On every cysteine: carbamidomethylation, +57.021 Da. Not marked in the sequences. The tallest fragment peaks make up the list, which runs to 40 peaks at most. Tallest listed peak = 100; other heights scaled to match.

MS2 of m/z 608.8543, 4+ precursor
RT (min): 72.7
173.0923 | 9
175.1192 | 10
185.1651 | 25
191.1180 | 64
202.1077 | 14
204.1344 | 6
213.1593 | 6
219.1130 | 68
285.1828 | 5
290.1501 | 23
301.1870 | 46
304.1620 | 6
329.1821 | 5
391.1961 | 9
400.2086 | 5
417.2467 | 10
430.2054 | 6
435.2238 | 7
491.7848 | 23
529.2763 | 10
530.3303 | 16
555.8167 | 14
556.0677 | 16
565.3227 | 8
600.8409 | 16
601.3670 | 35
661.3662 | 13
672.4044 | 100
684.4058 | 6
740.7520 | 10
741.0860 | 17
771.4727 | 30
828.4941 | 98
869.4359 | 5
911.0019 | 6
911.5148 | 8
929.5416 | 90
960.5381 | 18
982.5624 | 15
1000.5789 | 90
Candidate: VLPHRYPFALVDKVLHFVPGK (0.60)
Assignments: 204.1344 is y(2), 301.1870 is y(3), 740.7520 is y(19) 3+, 555.8167 is y(19) 4+, 213.1593 is b(2), 185.1651 is a(2), 556.0677 is y(19) 4+ isotope, 741.0860 is y(19) 3+ isotope
Apparently also in the isolation window: AFATGVAALLER, 2+, precursor 609.85. Ions: 175.1192 is y(1), 219.1130 is b(2), 290.1501 is b(3), 304.1620 is y(2), 391.1961 is b(4), 417.2467 is y(3), 530.3303 is y(4), 601.3670 is y(5), 672.4044 is y(6), 771.4727 is y(7), 828.4941 is y(8), 929.5416 is y(9), 1000.5789 is y(10)

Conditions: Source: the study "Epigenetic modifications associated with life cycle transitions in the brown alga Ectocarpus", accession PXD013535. Taxonomy: Ectocarpus siliculosus. Protease used: trypsin. Acquired on Q Exactive HF-X with HCD.